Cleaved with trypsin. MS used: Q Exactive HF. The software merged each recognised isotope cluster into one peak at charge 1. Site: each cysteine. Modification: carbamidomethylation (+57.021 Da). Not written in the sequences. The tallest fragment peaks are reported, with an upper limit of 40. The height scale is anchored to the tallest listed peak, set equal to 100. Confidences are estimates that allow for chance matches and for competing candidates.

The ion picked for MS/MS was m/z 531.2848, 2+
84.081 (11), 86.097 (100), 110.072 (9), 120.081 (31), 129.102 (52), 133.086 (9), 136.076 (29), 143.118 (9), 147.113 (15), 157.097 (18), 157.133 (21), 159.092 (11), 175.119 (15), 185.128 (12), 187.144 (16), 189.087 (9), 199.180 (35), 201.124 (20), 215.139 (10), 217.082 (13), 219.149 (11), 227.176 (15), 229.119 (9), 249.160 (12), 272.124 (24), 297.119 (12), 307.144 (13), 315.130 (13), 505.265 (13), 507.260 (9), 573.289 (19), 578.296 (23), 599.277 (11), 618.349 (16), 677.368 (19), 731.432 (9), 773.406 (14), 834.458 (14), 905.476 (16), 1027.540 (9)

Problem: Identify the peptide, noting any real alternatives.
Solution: GVDLVASLCK (0.99)

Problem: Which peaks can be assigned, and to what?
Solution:
147.113 y(1)
307.144 y(2)
507.260 y(4)
578.296 y(5)
677.368 y(6)
905.476 y(8)
157.097 b(2)
272.124 b(3)
129.102 a(2)
84.081 immonium K-NH3
86.097 immonium L/I

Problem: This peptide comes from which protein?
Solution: Retinoblastoma-related protein 1 (RBR1, Q9LKZ3), residues 252 to 261; the same sequence is also encoded elsewhere (other genes: 2).

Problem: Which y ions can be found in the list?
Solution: y1, y2, y4, y5, y6 and y8.

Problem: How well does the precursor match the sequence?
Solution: m/z (calc) = 531.2866; error = -3.4 ppm.

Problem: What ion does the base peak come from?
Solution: m/z 86.097 is assigned as immonium L/I, that is, the immonium ion of leucine or isoleucine.